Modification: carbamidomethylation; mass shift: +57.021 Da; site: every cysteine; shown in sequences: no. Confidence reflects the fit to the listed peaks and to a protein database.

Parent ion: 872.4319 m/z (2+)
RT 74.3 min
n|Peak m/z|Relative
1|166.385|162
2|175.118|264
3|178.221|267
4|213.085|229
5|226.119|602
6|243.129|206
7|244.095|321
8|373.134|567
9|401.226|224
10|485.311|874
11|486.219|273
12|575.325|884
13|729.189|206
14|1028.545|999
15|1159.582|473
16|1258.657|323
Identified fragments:
175.118 y1+
244.095 b2+
373.134 b3+
486.219 b4+
1028.545 y9+
1159.582 y10+
1258.657 y11+
Plausible peptides:
1. NEEIVMPEEQTGLVR 0.90
Modified residues: none; Elemental formula: C73H122N20O27S; Calculated monoisotopic mass: 1742.8509 Da; Error: -0.9 ppm; Matched intensity: 47%; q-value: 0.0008; From protein: Golgi-specific brefeldin A-resistance guanine nucleotide exchange factor 1 (GBF1, Q92538); Location: 882-896; Residues whose order the peaks leave open: N1-E2, P7-V14

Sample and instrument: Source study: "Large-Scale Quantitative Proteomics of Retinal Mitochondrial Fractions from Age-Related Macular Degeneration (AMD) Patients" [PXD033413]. Source organism: Homo sapiens. The sample: material: retinal pigment epithelium, organelle-enriched fraction; clinical group: early AMD (Minnesota Grading System stage 2). Digestion was done with trypsin. Spectrometer: Orbitrap Fusion Lumos.